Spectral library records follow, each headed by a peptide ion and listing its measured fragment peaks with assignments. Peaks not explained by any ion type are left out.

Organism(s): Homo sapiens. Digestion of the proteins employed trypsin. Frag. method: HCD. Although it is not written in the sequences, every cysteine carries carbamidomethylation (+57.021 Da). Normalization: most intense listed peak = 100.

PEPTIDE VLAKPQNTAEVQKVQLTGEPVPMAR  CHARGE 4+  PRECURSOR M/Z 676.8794
169.134 21 PV-CO internal
175.119 8 y1
185.165 35 a2
187.072 4 GE internal
197.129 12 PV internal
200.140 12 AK internal
213.160 23 b2
226.119 5 PQ internal
228.135 7 VQ internal
237.629 12 y4++
284.197 5 b3
288.119 4 TGE internal
335.690 12 y6++
377.197 4 y3
417.746 6 b8-H2O++
426.753 6 b8++
457.223 10 y4-NH3
474.250 93 y4
526.792 4 b10++
573.319 8 y5
670.372 100 y6
777.427 4 y14++
799.410 5 y7
817.967 5 b15++
818.465 7 b15++ isotope
831.451 4 y23+++
852.492 4 b8
856.436 26 y8
891.486 7 y16++
923.535 4 b9
953.536 4 b18++
957.484 17 y9
1018.063 6 b19++
1052.574 10 b10
1070.567 10 y10
1147.114 4 y21++
1151.636 4 b11
1198.634 10 y11
1279.707 5 b12
1297.701 6 y12
Probability: 99%

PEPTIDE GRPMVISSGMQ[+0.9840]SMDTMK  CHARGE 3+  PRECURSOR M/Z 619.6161
129.102 7 y1-H2O
130.086 6 y1-NH3
147.112 13 y1
161.074 6 GM-CO internal
189.069 4 GM internal
197.103 10 b2-NH3
201.105 4 PM-CO internal
214.082 7 SSG-H2O internal
214.129 9 b2
217.082 5 Q[+0.9840]S internal
229.100 7 PM internal
232.093 4 SSG internal
233.095 5 TM internal
261.090 6 MQ[+0.9840] internal
271.149 4 b5++
278.152 12 y2
327.691 6 b6++
330.110 8 MQ[+0.9840]S-H2O internal
348.121 6 MQ[+0.9840]S internal
362.201 4 b7-H2O++
371.207 6 b7++
379.200 25 y3
414.225 4 a4
434.228 6 b9-H2O++
435.152 6 SMDT internal
442.222 19 b4
476.215 4 y4-H2O
494.227 22 y4
513.296 41 a5
541.290 100 b5
625.266 18 y5
626.377 22 a6
654.374 48 b6
694.286 5 y6-H2O
712.298 67 y6
713.413 6 a7
723.395 12 b7-H2O
741.405 19 b7
800.442 7 a8
823.330 23 y7-H2O
828.439 9 b8
841.341 53 y7
857.464 12 a9
867.448 5 b9-H2O
885.458 60 b9
972.380 17 y8
988.503 8 a10
1016.500 11 b10
1029.403 24 y9
1116.436 13 y10
1203.466 16 y11
Probability: 99%

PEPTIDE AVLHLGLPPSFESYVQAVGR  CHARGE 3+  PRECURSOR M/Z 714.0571
175.119 17 y1
228.134 19 AVG internal
232.140 23 y2
299.170 14 VQA internal
331.209 8 y3
401.254 8 b8++
402.245 25 y4
421.254 13 b4
530.306 49 y5
534.339 15 b5
558.256 16 PPSFE internal
591.361 20 b6
629.374 71 y6
704.446 100 b7
710.349 17 y13-NH3++
718.862 20 y13++
719.368 20 y13++ isotope
792.435 31 y7
879.468 72 y8
985.578 15 b10
1008.507 28 y9
1155.583 15 y10
Probability: 99%